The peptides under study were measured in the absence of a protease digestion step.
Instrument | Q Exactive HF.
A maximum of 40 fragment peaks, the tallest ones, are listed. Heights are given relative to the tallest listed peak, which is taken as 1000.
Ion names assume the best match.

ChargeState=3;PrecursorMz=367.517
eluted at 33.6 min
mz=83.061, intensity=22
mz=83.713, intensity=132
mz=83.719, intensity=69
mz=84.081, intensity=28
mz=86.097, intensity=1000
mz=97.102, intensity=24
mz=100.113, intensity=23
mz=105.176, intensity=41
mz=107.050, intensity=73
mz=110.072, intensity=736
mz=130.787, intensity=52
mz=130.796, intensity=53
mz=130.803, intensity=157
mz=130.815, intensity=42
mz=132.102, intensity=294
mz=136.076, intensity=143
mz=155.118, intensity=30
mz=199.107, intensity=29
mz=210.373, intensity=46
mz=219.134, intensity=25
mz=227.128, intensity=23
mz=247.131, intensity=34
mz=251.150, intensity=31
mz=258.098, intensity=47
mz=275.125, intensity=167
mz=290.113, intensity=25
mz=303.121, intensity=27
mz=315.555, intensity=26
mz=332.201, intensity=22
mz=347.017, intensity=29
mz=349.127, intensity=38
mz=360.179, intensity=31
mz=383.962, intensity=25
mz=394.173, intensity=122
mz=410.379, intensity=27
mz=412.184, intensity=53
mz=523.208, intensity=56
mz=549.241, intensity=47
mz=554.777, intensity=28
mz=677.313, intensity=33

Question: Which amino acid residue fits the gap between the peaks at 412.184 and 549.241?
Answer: For a gap of 137.057, the match is histidine (H), with residue mass 137.059.

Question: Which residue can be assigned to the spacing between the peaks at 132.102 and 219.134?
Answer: For a gap of 87.032, the match is serine (S), with residue mass 87.032.

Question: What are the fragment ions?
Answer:
* 132.102 = y1
* 219.134 = y2
* 275.125 = b2
* 412.184 = b3
* 549.241 = b4
* 360.179 = b6++
* 394.173 = b3-H2O
* 247.131 = a2
* 251.150 = HL internal
* 86.097 = imm(L/I)
* 110.072 = imm(H)
* 136.076 = imm(Y)

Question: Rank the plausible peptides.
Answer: HHHHLGYSL (near certain, 99%)

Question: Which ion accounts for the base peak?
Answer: The ion imm(L/I) accounts for m/z 86.097: the immonium ion of leucine or isoleucine.

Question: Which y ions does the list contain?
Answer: y1 and y2.